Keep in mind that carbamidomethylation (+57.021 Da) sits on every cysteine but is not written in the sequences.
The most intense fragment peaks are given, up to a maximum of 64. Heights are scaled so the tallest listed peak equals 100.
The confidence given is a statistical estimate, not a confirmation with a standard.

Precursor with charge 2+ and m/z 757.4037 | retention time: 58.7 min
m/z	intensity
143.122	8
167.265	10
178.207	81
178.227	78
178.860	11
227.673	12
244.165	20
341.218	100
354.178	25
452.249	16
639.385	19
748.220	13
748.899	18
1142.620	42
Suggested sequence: EK(+114.04)FENLGIQPPK - 90%
Modified residues: a diglycine remnant of ubiquitin on K2 | Molecular formula: C68H108N18O21 | Theoretical neutral mass: 1512.7936 Da | Intensity explained: 53% | Protein: 26S proteasome regulatory subunit 6A (PSMC3, P17980) | Position in protein: 210-221 | Organism: Homo sapiens | Observed mass: 1512.793 Da
Peak annotations: 244.165 [y2]; 341.218 [y3]; 639.385 [y6]; 1142.620 [y10]; 452.249 [y4-NH3]; 354.178 [b2-H2O]; 748.899 [precursor-NH3++]

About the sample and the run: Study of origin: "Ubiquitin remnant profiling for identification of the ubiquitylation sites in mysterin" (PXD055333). organism=Homo sapiens. Experimental condition: strain: HEK293T; material: cells; genotype: mysterin RING finger mutant (H4014N) overexpression; extract: K-ε-GG ubiquitin remnant peptide enrichment. Enzyme used for proteolysis: trypsin. MS2 spectra: HCD, acquired on Orbitrap Fusion Lumos.